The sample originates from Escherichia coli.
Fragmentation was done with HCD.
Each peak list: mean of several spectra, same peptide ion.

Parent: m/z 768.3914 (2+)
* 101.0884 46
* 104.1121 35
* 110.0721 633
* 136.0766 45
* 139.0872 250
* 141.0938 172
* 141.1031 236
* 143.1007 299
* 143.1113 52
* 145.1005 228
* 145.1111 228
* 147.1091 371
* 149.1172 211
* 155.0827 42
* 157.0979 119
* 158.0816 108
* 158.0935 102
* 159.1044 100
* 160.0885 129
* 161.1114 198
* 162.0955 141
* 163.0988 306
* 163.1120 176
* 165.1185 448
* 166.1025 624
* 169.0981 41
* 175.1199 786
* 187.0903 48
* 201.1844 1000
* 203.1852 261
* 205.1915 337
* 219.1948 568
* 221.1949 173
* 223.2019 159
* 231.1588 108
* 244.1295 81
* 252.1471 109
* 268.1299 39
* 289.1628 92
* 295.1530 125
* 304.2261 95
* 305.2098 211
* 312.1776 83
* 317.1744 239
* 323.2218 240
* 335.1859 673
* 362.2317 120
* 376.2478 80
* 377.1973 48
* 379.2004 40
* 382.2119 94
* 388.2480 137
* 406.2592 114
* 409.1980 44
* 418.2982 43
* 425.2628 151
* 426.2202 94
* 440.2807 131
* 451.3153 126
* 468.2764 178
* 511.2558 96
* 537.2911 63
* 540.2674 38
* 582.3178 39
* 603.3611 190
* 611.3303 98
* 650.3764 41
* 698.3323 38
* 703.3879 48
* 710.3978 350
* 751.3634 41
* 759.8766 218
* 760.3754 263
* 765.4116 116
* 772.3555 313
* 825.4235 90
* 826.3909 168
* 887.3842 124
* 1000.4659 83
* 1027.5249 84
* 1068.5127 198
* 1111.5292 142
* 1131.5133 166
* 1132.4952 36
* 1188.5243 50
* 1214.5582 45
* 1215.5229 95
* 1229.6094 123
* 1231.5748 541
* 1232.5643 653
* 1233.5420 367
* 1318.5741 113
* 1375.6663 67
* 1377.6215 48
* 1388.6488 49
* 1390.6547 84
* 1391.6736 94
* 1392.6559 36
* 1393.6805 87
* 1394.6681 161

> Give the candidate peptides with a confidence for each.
{"[+304.2054]-YNEDVGELHR": "almost certain, 99%"}

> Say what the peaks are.
110.07 (immonium H) | 136.08 (immonium Y) | 158.09 (y1-NH3) | 175.12 (y1) | 295.15 (y2-NH3) | 305.21 (whole tag) | 312.18 (y2) | 425.26 (y3) | 440.28 (a1) | 468.28 (b1) | 582.32 (b2) | 611.33 (y5) | 710.40 (y6) | 759.88 (p-NH3++) | 760.38 (p-NH3++ M+1) | 825.42 (y7) | 826.39 (b4) | 1068.51 (y9) | 1111.53 (b7)

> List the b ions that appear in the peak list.
b1, b2, b4 and b7.

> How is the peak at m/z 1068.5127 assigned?
Peak m/z 1068.5127 -> y9: the last 9 residues (NEDVGELHR), charge 1+.

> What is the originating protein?
Tellurite methyltransferase (tehB, P25397), residues 168 to 177.